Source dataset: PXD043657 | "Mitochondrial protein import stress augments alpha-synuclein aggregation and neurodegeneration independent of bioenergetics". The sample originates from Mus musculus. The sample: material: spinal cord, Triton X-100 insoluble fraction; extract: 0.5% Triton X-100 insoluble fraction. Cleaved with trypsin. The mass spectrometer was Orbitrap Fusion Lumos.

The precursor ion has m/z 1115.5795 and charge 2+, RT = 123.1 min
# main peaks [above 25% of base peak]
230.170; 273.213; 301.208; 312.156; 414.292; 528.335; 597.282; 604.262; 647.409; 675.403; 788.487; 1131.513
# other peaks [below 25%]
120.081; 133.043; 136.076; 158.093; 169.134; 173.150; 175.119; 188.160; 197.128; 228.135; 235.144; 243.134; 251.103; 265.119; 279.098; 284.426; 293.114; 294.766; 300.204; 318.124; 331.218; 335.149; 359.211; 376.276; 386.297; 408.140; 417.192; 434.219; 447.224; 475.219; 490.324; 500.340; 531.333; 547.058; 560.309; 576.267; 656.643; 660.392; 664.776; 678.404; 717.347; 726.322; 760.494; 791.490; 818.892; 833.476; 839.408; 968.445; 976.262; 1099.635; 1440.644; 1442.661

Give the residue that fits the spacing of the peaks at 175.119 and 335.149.
Gap: 160.030 | Match: cysteine (C) with carbamidomethylation | Residue mass: 160.031

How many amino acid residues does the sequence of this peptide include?
Residue count: 16.

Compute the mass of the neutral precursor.
Neutral mass = 2 × (m/z − 1.00728) = 2229.144 Da.

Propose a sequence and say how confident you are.
(+229.16)-AINFLPVDYEIEYVC(+57.02)R
Certainty: confident, 99%

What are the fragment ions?
120.081 immonium F | 133.043 immonium C(cam) | 136.076 immonium Y | 158.093 y1-NH3 | 169.134 internal PV-CO | 175.119 y1 | 197.128 internal PV | 228.135 internal IN | 230.170 whole tag | 243.134 internal EI | 251.103 internal DY-CO | 265.119 internal YE-CO | 273.213 a1 | 279.098 internal DY | 293.114 internal YE | 301.208 b1 | 312.156 internal PVD | 318.124 y2-NH3 | 335.149 y2 | 386.297 a2 | 408.140 internal DYE | 414.292 b2 | 417.192 y3-NH3 | 434.219 y3 | 475.219 internal PVDY | 500.340 a3 | 528.335 b3 | 597.282 y4 | 604.262 internal PVDYE | 647.409 a4 | 675.403 b4 | 717.347 internal PVDYEI | 726.322 y5 | 760.494 a5 | 788.487 b5 | 839.408 y6 | 968.445 y7 | 1099.635 b8 | 1131.513 y8 | 1442.661 y11

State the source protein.
Gamma-aminobutyric acid type B receptor subunit 1 (Gabbr1, Q9WV18), residues 52 to 67.

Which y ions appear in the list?
y1, y2, y3, y4, y5, y6, y7, y8 and y11.